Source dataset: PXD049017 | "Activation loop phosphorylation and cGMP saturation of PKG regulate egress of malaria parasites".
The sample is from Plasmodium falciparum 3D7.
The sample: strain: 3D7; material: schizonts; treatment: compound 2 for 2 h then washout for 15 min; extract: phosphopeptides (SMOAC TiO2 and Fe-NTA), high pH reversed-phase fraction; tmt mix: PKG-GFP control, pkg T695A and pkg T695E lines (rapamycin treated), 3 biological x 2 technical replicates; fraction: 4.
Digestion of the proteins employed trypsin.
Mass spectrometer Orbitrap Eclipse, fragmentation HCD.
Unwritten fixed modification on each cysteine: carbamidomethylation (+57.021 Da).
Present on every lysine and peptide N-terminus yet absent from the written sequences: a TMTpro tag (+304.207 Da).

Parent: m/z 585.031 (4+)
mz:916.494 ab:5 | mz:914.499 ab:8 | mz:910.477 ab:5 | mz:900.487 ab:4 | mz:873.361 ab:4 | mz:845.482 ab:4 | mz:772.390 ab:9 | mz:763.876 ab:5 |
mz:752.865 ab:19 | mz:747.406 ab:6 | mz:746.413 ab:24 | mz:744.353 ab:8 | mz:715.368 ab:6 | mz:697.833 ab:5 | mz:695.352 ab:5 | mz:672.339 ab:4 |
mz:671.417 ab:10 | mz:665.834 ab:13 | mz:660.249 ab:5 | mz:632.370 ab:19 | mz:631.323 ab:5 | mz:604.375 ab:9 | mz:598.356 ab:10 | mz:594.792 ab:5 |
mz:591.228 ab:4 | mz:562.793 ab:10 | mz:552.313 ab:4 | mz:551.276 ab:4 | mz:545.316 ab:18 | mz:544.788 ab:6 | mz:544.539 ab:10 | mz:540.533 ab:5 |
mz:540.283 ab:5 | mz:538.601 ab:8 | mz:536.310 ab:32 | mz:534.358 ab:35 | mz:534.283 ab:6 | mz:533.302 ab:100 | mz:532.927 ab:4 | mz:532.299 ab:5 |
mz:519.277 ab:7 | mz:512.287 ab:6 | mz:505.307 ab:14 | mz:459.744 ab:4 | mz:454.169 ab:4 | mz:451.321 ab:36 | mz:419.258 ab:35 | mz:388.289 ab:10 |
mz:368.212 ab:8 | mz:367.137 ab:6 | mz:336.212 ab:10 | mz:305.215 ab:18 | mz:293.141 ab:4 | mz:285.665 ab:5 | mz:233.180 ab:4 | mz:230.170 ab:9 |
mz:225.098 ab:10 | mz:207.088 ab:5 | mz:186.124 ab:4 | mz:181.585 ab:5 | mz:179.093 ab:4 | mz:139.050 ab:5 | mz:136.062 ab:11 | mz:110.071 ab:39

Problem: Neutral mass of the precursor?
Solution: It is 2336.095 Da, since (m/z − 1.00728) × 4 gives that value.

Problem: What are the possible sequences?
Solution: {"NNVNVS(ph)HSHNDHM(ox)K": "90%", "NNVNVSHS(ph)HNDHM(ox)K": "10%"}

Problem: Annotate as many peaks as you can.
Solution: immonium H (110.071), internal-HS-18 (207.088), internal-HS (225.098), cleaved tag (305.215), y3-64^2 (336.212), internal-HND (367.137), y3^2 (368.212), b1 (419.258), y1 (451.321), internal-SHND (454.169), a2 (505.307), y6-64^2 (519.277), b2 (533.302), y2-64 (534.358), y6^2 (551.276), y7-64^2 (562.793), y7^2 (594.792), y2 (598.356), a3 (604.375), b3 (632.370), y3-64 (671.417), b10-98^2 (695.352), y9-98^2 (697.833), b4 (746.413), b11-98^2 (752.865), b5 (845.482), y5-64 (900.487), b6-98 (914.499)

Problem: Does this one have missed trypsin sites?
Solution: None present.

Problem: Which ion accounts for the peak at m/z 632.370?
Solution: mz=632.370; ion=b3; description=the first 3 residues (NNV), charge 1+